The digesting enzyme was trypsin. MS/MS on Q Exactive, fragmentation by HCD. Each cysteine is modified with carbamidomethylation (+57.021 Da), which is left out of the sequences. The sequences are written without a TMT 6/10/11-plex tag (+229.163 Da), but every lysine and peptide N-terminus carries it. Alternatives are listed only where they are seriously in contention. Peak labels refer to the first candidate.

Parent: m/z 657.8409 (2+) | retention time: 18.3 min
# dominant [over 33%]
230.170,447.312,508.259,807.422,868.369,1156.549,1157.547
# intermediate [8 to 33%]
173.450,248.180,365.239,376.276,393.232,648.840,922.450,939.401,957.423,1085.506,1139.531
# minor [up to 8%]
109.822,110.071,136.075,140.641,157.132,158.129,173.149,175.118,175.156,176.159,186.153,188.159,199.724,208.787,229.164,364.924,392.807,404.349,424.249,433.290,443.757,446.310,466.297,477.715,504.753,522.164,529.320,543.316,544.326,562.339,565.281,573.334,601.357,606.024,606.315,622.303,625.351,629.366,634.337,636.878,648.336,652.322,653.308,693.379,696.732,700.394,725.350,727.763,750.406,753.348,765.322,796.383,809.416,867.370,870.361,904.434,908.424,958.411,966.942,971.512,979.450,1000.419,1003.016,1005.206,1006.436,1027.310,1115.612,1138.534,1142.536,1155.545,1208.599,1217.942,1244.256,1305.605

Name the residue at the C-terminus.
K (lysine).

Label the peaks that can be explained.
376.276  y_1
447.312  y_2
562.339  y_3
693.379  y_4
750.406  y_5
807.422  y_6
922.450  y_7
393.232  b_1
508.259  b_2
565.281  b_3
622.303  b_4
753.348  b_5
868.369  b_6
939.401  b_7
544.326  y_3-H2O
904.434  y_7-H2O
365.239  a_1
725.350  a_5
648.840  parent-H2O^2+
136.075  imm. Y
230.170  cleaved tag

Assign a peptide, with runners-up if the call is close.
YDGGMDAK
Reliability: high, 99%

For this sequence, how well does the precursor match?
-1.4 ppm, based on a calculated m/z of 657.8418.

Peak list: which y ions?
y1, y2, y3, y4, y5, y6 and y7.